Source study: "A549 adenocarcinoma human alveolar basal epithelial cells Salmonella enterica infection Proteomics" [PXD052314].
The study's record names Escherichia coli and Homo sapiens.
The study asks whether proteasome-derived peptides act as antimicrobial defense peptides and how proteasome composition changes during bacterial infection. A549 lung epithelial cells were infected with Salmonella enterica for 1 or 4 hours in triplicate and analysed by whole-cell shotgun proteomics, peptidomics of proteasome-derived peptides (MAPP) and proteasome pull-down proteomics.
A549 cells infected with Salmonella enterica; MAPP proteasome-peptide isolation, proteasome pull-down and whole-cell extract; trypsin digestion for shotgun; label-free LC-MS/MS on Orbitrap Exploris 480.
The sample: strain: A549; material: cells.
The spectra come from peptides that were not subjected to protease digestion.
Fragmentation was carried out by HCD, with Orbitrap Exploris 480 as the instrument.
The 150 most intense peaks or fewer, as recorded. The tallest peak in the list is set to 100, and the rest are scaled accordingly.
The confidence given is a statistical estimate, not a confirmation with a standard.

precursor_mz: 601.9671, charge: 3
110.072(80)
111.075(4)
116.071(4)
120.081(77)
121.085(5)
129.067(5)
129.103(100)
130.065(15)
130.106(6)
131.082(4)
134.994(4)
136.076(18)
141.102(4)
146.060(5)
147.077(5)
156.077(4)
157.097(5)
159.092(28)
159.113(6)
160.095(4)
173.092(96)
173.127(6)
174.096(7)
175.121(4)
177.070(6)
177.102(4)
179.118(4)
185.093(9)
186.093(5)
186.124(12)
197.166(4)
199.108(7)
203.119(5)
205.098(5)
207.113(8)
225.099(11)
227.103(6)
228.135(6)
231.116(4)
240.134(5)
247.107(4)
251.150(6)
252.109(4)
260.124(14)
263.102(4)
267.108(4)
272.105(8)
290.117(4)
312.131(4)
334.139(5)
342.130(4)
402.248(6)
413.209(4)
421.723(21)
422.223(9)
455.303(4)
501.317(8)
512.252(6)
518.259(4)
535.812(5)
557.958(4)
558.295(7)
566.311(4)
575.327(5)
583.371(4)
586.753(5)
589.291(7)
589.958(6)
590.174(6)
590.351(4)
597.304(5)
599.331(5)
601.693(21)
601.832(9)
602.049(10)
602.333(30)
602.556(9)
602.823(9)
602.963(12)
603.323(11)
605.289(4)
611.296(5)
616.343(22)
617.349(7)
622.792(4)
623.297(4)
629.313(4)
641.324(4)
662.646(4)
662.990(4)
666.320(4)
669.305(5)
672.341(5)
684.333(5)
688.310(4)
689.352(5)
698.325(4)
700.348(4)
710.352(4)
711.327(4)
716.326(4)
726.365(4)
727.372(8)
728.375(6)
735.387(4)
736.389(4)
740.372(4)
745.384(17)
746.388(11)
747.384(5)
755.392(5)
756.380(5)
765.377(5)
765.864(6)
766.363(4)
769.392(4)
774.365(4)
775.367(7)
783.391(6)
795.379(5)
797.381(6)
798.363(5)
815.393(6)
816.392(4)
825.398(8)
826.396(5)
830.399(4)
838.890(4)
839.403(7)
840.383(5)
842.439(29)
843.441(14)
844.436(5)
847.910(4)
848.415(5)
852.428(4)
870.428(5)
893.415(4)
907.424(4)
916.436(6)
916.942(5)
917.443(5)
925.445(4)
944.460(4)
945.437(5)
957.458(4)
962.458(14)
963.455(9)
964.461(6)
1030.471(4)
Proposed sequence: FGEKLNGTDPEDVIRN - 0.99
Modifications: none
Precursor mass error: -0.2 ppm
Share of listed intensity explained: 25%
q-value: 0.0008
Residues the ladder does not order: F1-G2, K4-L5, N6-T8, I14-N16
Explained peaks: 402.248 (y3); 501.317 (y4); 616.343 (y5); 745.384 (y6); 842.439 (y7); 421.723 (y7^2+); 957.458 (y8); 205.098 (b2); 334.139 (b3); 575.327 (b5); 962.458 (b9); 727.372 (y6-H2O); 413.209 (y7-NH3^2+); 558.295 (b5-NH3); 672.341 (b6-NH3); 830.399 (b8-NH3); 944.460 (b9-H2O); 945.437 (b9-NH3); 177.102 (a2); 342.130 (DPE internal); 120.081 (immonium F); 121.085 (immonium F 13C); 422.223 (y7^2+ 13C); 617.349 (y5 13C); 728.375 (y6-H2O 13C); 746.388 (y6 13C); 843.441 (y7 13C); 963.455 (b9 13C); 964.461 (b9 13C2)